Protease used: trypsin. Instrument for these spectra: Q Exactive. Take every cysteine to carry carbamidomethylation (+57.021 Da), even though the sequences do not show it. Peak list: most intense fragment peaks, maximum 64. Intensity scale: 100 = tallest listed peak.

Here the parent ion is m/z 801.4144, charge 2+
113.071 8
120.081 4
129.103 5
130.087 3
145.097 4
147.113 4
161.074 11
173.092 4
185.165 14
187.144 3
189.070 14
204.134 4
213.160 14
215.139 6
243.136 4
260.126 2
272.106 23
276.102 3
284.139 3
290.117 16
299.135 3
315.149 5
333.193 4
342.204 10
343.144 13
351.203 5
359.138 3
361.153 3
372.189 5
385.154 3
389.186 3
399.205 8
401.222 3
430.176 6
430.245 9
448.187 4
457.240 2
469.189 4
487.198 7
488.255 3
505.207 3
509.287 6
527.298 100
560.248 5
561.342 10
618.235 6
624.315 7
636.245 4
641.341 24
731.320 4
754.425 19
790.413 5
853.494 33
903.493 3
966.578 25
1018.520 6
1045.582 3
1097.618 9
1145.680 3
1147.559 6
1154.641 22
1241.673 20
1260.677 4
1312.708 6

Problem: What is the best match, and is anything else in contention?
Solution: GMTASGMIVINPPWK - 99%

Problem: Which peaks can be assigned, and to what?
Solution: 129.103 [y1-H2O] | 130.087 [y1-NH3] | 145.097 [int(TA-CO)] | 147.113 [y1] | 161.074 [a2] | 173.092 [int(TA)] | 185.165 [int(IV-CO)] | 189.070 [b2] | 213.160 [int(IV)] | 260.126 [int(TAS)] | 272.106 [b3-H2O] | 276.102 [int(SGM)] | 284.139 [int(PW)] | 290.117 [b3] | 333.193 [y2] | 343.144 [b4-H2O] | 361.153 [b4] | 389.186 [int(SGMI)] | 401.222 [int(GMIV)] | 430.176 [b5-H2O] | 430.245 [y3] | 448.187 [b5] | 487.198 [b6-H2O] | 505.207 [b6] | 509.287 [y4-H2O] | 527.298 [y4] | 618.235 [b7-H2O] | 624.315 [y5-NH3] | 636.245 [b7] | 641.341 [y5] | 731.320 [b8-H2O] | 754.425 [y6] | 853.494 [y7] | 966.578 [y8] | 1097.618 [y9] | 1154.641 [y10] | 1241.673 [y11] | 1312.708 [y12]

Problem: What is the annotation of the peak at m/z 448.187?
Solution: The ion at m/z 448.187 is b5, corresponding to the first 5 residues (GMTAS), charge 1+.

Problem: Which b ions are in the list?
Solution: b2, b3, b4, b5, b6 and b7.

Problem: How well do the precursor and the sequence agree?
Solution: The mass error is +2.3 ppm, as the calculated m/z is 801.4126.

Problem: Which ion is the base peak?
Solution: m/z 527.298 corresponds to y4, i.e. the last 4 residues (PPWK), charge 1+.